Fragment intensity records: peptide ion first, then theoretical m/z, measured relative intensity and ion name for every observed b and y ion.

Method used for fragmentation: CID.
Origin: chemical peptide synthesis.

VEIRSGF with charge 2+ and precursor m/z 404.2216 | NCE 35
166.086/4 <y1>
229.118/52 <b2>
310.140/4 <y3>
321.682/2 <b6(2+)>
342.202/3 <b3>
466.241/9 <y4>
498.303/4 <b4>
579.325/100 <y5>
642.357/4 <b6>
708.367/10 <y6>

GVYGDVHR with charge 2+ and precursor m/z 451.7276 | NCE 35
157.097/5 <b2>
175.119/4 <y1>
292.151/1 <y5(2+)>
312.178/5 <y2>
320.160/4 <b3>
364.672/3 <b7(2+)>
373.683/100 <y6(2+)>
377.182/2 <b4>
411.246/7 <y3>
423.217/2 <y7(2+)>
492.209/2 <b5>
526.273/6 <y4>
583.295/27 <y5>
591.277/2 <b6>
728.336/5 <b7>
746.358/30 <y6>

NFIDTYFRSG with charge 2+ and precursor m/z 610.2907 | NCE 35
262.119/25 <b2>
319.172/12 <y3>
375.203/50 <b3>
466.241/34 <y4>
479.735/3 <y8(2+)>
490.230/9 <b4>
529.259/34 <b8(2+)>
553.269/5 <y9(2+)>
572.775/19 <b9(2+)>
591.277/9 <b5>
629.304/22 <y5>
730.352/22 <y6>
754.341/11 <b6>
845.379/100 <y7>
901.409/8 <b7>
958.463/89 <y8>
1057.510/16 <b8>